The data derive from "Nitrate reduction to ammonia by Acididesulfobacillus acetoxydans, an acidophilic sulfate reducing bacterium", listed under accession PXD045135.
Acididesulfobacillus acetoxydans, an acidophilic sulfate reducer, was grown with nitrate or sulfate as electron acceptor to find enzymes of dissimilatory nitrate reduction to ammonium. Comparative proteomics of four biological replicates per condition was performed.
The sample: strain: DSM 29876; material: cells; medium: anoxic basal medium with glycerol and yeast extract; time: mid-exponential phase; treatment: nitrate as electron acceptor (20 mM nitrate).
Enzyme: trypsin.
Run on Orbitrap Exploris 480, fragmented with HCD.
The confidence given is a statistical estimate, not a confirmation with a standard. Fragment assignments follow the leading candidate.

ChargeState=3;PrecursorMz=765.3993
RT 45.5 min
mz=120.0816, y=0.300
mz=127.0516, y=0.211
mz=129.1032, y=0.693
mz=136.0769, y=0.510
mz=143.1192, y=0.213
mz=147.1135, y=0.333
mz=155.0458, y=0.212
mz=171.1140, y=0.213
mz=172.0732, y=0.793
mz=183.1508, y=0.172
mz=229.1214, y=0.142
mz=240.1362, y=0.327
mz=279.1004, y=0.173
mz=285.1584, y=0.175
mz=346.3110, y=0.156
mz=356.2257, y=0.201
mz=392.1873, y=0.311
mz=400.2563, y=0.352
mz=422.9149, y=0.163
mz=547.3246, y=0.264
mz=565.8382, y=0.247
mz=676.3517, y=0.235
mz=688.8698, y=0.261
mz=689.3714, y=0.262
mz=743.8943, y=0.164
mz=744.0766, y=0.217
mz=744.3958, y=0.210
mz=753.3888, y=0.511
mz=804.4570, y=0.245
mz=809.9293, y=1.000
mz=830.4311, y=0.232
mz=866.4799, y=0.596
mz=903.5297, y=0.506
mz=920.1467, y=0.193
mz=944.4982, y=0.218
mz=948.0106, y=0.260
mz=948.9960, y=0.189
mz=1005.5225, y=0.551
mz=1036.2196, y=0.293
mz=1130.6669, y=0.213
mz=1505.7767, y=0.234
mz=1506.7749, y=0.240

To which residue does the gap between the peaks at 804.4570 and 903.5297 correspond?
Observed 99.0727, residue mass 99.0684, matched to valine (V).

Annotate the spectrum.
147.1135,y1 +K
400.2563,y4 +PGV
547.3246,y5 +F
804.4570,y7 +KE
903.5297,y8 +V
1130.6669,y10 +NI
565.8382,y10(2+)
688.8698,y12(2+) +MD
1505.7767,y13 +E
753.3888,y13(2+)
809.9293,y14(2+) +L
866.4799,y15(2+) +I
948.0106,y16(2+) +Y
1005.5225,y17(2+) +D
172.0732,b2 +GN
285.1584,b3 +I
129.1032,y1-18
744.3958,y13-18(2+)
155.0458,b2-17
229.1214,int(ID)
279.1004,int(DY)
120.0816,imm F
136.0769,imm Y
689.3714,y12(2+)+i
1506.7749,y13+i

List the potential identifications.
#1 GNIDYILEMDNIVKEFPGVK	0.99

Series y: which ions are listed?
y1, y4, y5, y7, y8, y10, y12, y13, y14, y15, y16 and y17.

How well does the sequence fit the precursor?
+4.2 ppm, based on a calculated m/z of 765.3961.

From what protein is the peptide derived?
ABC transporter (DEACI_0418, A0A8S0WED2), residues 2 to 21.

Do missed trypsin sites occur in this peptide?
1 missed: after K14.